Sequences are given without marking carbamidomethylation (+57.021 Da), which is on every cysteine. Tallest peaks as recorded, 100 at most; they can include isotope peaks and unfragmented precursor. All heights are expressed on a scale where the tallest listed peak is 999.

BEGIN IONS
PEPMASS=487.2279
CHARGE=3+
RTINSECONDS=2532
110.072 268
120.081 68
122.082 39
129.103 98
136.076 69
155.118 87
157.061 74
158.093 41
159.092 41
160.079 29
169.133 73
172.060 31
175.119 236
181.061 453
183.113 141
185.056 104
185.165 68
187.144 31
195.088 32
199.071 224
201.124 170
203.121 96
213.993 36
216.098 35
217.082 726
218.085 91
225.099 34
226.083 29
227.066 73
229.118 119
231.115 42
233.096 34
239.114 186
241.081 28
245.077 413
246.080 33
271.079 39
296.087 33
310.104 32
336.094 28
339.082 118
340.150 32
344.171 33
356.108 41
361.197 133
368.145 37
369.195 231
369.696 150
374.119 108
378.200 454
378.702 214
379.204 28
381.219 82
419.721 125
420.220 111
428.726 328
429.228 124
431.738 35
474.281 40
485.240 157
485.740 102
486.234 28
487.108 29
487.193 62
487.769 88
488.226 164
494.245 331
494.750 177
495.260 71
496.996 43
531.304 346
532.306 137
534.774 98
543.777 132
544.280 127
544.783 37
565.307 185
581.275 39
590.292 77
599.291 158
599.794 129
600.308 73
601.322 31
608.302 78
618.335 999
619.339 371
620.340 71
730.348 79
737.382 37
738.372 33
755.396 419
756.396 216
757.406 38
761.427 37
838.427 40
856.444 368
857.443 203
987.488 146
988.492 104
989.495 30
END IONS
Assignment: N(+0.98)EEVMTHSGLWR [firm]
Modified residues: deamidation on N1 | Molecular formula: C62H94N18O21S | Error: +3.9 ppm | Matched intensity: 75% | Neutral mass: 1458.662 Da | Stretches of unproven order: N1-E2
Explained peaks:
  110.07 imm(H)
  158.09 y1-NH3
  159.09 imm(W)
  175.12 y1
  201.12 int. EV-CO
  203.12 int. VM-CO
  217.08 a2
  218.09 a2 13C
  225.10 int. HS
  227.07 b2-H2O
  229.12 int. EV
  231.12 int. VM
  233.10 int. MT
  239.11 int. TH
  245.08 b2
  246.08 b2 13C
  344.17 y2-NH3
  356.11 b3-H2O
  361.20 y2
  369.20 y6-H2O²⁺
  369.70 y6-H2O²⁺ 13C
  374.12 b3
  378.20 y6²⁺
  378.70 y6²⁺ 13C
  379.20 y6²⁺ 13C2
  419.72 y7-H2O²⁺
  420.22 y7-H2O²⁺ 13C
  428.73 y7²⁺
  429.23 y7²⁺ 13C
  474.28 y3
  485.24 y8-H2O²⁺
  485.74 y8-H2O²⁺ 13C
  494.25 y8²⁺
  494.75 y8²⁺ 13C
  531.30 y4
  532.31 y4 13C
  534.77 y9-H2O²⁺
  543.78 y9²⁺
  544.28 y9²⁺ 13C
  544.78 y9²⁺ 13C2
  599.29 y10-H2O²⁺
  599.79 y10-H2O²⁺ 13C
  608.30 y10²⁺
  618.34 y5
  619.34 y5 13C
  620.34 y5 13C2
  737.38 y6-H2O
  738.37 y6-NH3
  755.40 y6
  756.40 y6 13C
  757.41 y6 13C2
  838.43 y7-H2O
  856.44 y7
  857.44 y7 13C
  987.49 y8
  988.49 y8 13C
  989.50 y8 13C2

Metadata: The sample derives from Homo sapiens. Proteins were subjected to digestion with trypsin. Which fragmentation method? HCD.